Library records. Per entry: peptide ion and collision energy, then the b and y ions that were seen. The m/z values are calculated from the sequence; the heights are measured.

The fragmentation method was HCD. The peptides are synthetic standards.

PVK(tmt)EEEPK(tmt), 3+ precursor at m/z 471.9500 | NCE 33
{197.128, 13} = b2
{237.168, 20} = y2++
{277.697, 27} = b3++
{342.218, 23} = b4++
{376.276, 15} = y1
{406.739, 23} = b5++
{471.261, 28} = b6++
{473.328, 100} = y2
{554.386, 7} = b3
{602.371, 14} = y3
{609.361, 50} = y6++
{658.895, 16} = y7++
{683.429, 2} = b4
{731.414, 7} = y4
{812.472, 2} = b5
{860.456, 4} = y5
{941.514, 4} = b6

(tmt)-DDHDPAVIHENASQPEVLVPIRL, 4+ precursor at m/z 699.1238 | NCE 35
{249.674, 10} = y4++
{288.203, 3} = y2
{299.145, 10} = b3++
{299.208, 2} = y5++
{345.197, 6} = b1
{356.659, 38} = b4++
{401.287, 5} = y3
{405.185, 4} = b5++
{440.704, 14} = b6++
{460.224, 19} = b2
{490.238, 16} = b7++
{491.570, 8} = b11+++
{498.340, 100} = y4
{515.249, 8} = b12+++
{518.332, 10} = y9++
{544.260, 4} = b13+++
{546.780, 5} = b8++
{586.946, 6} = b14+++
{597.283, 7} = b3
{597.408, 52} = y5
{615.309, 11} = b9++
{679.831, 17} = b10++
{710.492, 60} = y6
{712.310, 59} = b4
{736.852, 20} = b11++
{772.371, 28} = b12++
{809.561, 40} = y7
{815.887, 19} = b13++
{851.468, 3} = y15++
{879.916, 45} = b14++
{880.400, 45} = b6
{938.603, 12} = y8
{979.468, 17} = b7
{992.964, 18} = b16++
{1035.656, 30} = y9
{1042.498, 3} = b17++
{1092.552, 14} = b8
{1229.611, 2} = b9

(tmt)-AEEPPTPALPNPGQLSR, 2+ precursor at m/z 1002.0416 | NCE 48
{175.119, 21} = y1
{262.151, 8} = y2
{301.207, 82} = b1
{375.235, 5} = y3
{430.250, 100} = b2
{503.294, 3} = y4
{559.292, 44} = b3
{656.345, 17} = b4
{657.368, 22} = y6
{753.398, 2} = b5
{771.411, 4} = y7
{854.446, 6} = b6
{868.464, 23} = y8
{981.548, 3} = y9
{1022.536, 2} = b8
{1052.585, 3} = y10
{1149.637, 9} = y11
{1250.685, 1} = y12
{1347.738, 3} = y13
{1444.791, 5} = y14

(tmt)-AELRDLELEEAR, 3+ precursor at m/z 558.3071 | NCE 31
{175.119, 15} = y1
{246.156, 64} = y2
{301.207, 2} = b1
{350.221, 7} = b4++
{375.199, 8} = y3
{407.735, 18} = b5++
{430.250, 33} = b2
{464.277, 1} = b6++
{504.241, 6} = y4
{528.798, 13} = b7++
{543.334, 4} = b3
{585.340, 6} = b8++
{617.325, 15} = y5
{622.336, 59} = y10++
{649.861, 28} = b9++
{686.857, 2} = y11++
{714.383, 100} = b10++
{746.368, 8} = y6
{749.901, 17} = b11++
{859.452, 9} = y7
{974.479, 7} = y8

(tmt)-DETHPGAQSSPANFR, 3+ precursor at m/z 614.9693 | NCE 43
{175.119, 35} = y1
{322.187, 15} = y2
{345.197, 37} = b1
{356.677, 12} = b4++
{433.714, 29} = b6++
{474.240, 67} = b2
{575.287, 100} = b3
{604.320, 49} = y5
{691.352, 19} = y6
{712.346, 46} = b4
{778.384, 42} = y7
{906.443, 13} = y8
{977.480, 11} = y9
{1034.501, 26} = y10
{1131.554, 26} = y11

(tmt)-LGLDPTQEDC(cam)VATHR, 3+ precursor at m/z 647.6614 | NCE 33
{175.119, 13} = y1
{312.178, 5} = y2
{343.254, 2} = b1
{400.276, 4} = b2
{413.226, 7} = y3
{429.698, 2} = y7++
{484.263, 21} = y4
{513.360, 11} = b3
{583.331, 9} = y5
{628.387, 100} = b4
{743.362, 15} = y6
{826.487, 12} = b6
{858.389, 16} = y7
{954.546, 5} = b7
{987.431, 23} = y8
{1115.490, 11} = y9
{1216.537, 2} = y10

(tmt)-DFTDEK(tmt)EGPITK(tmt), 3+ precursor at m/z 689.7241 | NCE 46
{345.197, 97} = b1
{376.276, 55} = y1
{477.323, 56} = y2
{492.266, 30} = b2
{590.407, 5} = y3
{593.313, 15} = b3
{597.824, 8} = b6++
{662.345, 6} = b7++
{687.460, 23} = y4
{690.856, 15} = b8++
{708.340, 100} = b4
{739.382, 3} = b9++
{744.482, 35} = y5
{837.383, 28} = b5
{873.524, 13} = y6

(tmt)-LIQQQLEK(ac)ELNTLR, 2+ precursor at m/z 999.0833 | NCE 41
{175.119, 40} = y1
{288.203, 10} = y2
{343.254, 100} = b1
{389.251, 6} = y3
{456.338, 34} = b2
{503.294, 5} = y4
{584.397, 18} = b3
{616.378, 10} = y5
{712.456, 9} = b4
{745.420, 2} = y6
{840.514, 9} = b5
{915.526, 5} = y7
{953.598, 3} = b6
{1044.568, 1} = y8
{1082.641, 4} = b7
{1157.652, 1} = y9
{1285.711, 1} = y10

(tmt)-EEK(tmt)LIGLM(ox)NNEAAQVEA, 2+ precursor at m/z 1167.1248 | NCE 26
{318.166, 6} = y3
{359.213, 4} = b1
{446.225, 10} = y4
{488.255, 4} = b2
{517.262, 2} = y5
{588.299, 3} = y6
{694.915, 2} = b8++
{717.341, 2} = y7
{751.936, 3} = b9++
{808.958, 8} = b10++
{845.513, 6} = b3
{873.479, 26} = b11++
{908.998, 48} = b12++
{944.516, 49} = b13++
{958.597, 11} = b4
{1008.545, 100} = b14++
{1058.080, 85} = b15++
{1071.681, 26} = b5
{1122.601, 54} = b16++
{1128.703, 4} = b6
{1241.787, 8} = b7
{1262.568, 4} = y12
{1388.822, 4} = b8

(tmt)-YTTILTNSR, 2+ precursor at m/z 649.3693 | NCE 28
{175.119, 75} = y1
{262.151, 20} = y2
{376.194, 16} = y3
{393.234, 100} = b1
{477.242, 16} = y4
{494.281, 35} = b2
{590.326, 33} = y5
{595.329, 49} = b3
{703.410, 25} = y6
{708.413, 73} = b4
{804.457, 33} = y7
{821.497, 65} = b5
{905.505, 92} = y8
{922.545, 37} = b6
{1036.588, 20} = b7
{1123.620, 22} = b8

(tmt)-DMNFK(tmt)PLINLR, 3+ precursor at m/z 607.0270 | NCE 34
{175.119, 33} = y1
{345.197, 17} = b1
{547.807, 100} = b5++
{652.875, 33} = b7++
{709.418, 17} = b8++
{725.467, 50} = y6
{737.942, 33} = y10++
{766.439, 50} = b9++
{822.981, 33} = b10++

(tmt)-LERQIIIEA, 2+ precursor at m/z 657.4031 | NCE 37
{219.098, 7} = y2
{332.182, 5} = y3
{343.254, 7} = b1
{378.732, 30} = b4++
{435.274, 58} = b5++
{472.297, 9} = b2
{491.816, 100} = b6++
{548.358, 56} = b7++
{612.879, 67} = b8++
{628.398, 8} = b3
{756.457, 2} = b4
{842.509, 5} = y7
{869.541, 9} = b5
{971.552, 4} = y8
{982.625, 15} = b6
{1095.709, 5} = b7

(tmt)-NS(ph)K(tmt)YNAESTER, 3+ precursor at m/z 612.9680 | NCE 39
{175.119, 100} = y1
{304.162, 5} = y2
{344.213, 23} = b1
{405.209, 4} = y3
{434.738, 5} = b3++
{492.241, 28} = y4
{511.211, 4} = b2
{516.270, 8} = b4++
{573.291, 15} = b5++
{608.810, 6} = b6++
{621.284, 6} = y5
{663.846, 15} = y9++
{673.331, 6} = b7++
{692.321, 11} = y6
{806.364, 10} = y7
{831.892, 6} = b10++
{969.427, 6} = y8

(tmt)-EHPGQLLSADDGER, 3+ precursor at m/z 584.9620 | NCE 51
{175.119, 32} = y1
{248.639, 8} = b2++
{297.166, 4} = b3++
{304.162, 1} = y2
{325.677, 13} = b4++
{359.213, 88} = b1
{361.183, 42} = y3
{389.706, 5} = b5++
{476.210, 14} = y4
{496.272, 100} = b2
{591.237, 2} = y5
{593.324, 3} = b3
{650.346, 11} = b4
{662.274, 3} = y6
{749.306, 7} = y7
{778.405, 3} = b5
{862.390, 3} = y8